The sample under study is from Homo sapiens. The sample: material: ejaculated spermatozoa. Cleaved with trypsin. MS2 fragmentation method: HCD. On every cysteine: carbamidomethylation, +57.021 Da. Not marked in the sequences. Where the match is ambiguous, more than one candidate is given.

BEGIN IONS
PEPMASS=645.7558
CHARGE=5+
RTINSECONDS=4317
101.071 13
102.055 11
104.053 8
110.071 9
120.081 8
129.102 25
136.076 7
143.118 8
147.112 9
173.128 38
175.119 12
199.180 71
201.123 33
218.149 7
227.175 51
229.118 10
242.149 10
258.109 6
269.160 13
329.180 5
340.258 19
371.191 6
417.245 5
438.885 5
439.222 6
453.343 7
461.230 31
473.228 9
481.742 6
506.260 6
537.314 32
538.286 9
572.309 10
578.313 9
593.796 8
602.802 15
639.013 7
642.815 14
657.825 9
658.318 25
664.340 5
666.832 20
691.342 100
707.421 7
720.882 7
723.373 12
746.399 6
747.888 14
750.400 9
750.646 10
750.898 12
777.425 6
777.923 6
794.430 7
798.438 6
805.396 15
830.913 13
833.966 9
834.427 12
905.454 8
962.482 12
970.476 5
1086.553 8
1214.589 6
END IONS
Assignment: LLLLLQDKDKEVEELLQEIQCEKAQAK
Confidence: high
Modifications: only the fixed ones; Formula: C141H242N36O47S; Monoisotopic mass: 3223.7374 Da; Precursor mass error: +1.6 ppm; Explained intensity: 42%; Bonds covered: 12 of 26; Protein match: Outer dense fiber protein 2 (ODF2, Q5BJF6); Order not fixed by the main ion series: L5-E14, Q20-K23, A24-Q25
Assigned peaks:
y1: 147.112
y2: 218.149
y4: 417.245
y8^2: 481.742
y9^2: 538.286
y10^2: 602.802
y11^2: 666.832
y12^2: 723.373
b2: 227.175
b3: 340.258
b4: 453.343
b14^2: 833.966
y1-H2O: 129.102
y2-NH3: 201.123
y3-NH3: 329.180
y8-NH3^2: 473.228
y10-H2O^2: 593.796
y11-H2O^2: 657.825
y11-NH3^2: 658.318
a2: 199.180
LQE internal: 371.191
Q immonium: 101.071
E immonium: 102.055